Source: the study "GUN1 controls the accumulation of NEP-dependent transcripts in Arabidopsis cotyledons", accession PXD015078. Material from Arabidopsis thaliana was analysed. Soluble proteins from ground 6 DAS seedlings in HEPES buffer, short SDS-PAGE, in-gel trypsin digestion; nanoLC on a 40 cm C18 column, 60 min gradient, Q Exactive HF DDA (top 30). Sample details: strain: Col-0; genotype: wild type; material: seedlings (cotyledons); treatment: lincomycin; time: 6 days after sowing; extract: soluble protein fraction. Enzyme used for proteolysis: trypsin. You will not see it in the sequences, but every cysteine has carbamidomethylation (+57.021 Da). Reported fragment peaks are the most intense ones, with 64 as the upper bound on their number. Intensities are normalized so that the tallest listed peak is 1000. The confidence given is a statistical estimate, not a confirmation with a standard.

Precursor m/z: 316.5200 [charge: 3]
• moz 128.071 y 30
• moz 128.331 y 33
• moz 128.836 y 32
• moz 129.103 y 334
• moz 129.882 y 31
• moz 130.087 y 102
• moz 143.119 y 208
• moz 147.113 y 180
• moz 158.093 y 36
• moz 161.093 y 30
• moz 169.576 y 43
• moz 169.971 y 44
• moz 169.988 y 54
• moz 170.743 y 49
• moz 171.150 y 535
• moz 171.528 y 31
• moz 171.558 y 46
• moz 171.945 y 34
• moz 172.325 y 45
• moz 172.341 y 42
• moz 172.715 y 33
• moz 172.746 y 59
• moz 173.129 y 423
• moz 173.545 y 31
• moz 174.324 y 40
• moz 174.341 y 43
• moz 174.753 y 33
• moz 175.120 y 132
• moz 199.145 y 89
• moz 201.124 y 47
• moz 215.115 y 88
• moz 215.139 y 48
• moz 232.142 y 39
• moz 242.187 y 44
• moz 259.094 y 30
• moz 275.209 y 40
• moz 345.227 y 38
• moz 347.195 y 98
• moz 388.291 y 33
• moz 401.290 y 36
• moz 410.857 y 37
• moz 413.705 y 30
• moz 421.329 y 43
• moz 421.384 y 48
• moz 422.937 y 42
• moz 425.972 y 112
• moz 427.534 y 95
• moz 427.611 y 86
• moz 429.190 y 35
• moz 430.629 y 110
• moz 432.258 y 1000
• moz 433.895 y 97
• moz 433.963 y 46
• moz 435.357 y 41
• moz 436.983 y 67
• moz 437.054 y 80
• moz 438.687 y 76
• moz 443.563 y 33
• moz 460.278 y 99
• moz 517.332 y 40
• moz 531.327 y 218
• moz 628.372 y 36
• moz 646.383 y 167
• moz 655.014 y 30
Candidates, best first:
#1 TSLEELKK	very likely, 85%
Molecular formula: C41H74N10O15; Monoisotopic mass: 946.5335 Da; Precursor mass error: +4.9 ppm; Bonds covered: 5 of 7; Observed mass: 946.538 Da
Fragment ions: 129.10 [y1-H2O+]; 130.09 [y1-NH3+]; 147.11 [y1+]; 161.09 [a2+]; 275.21 [y2+]; 388.29 [y3+]; 517.33 [y4+]; 628.37 [y5-H2O+]; 646.38 [y5+]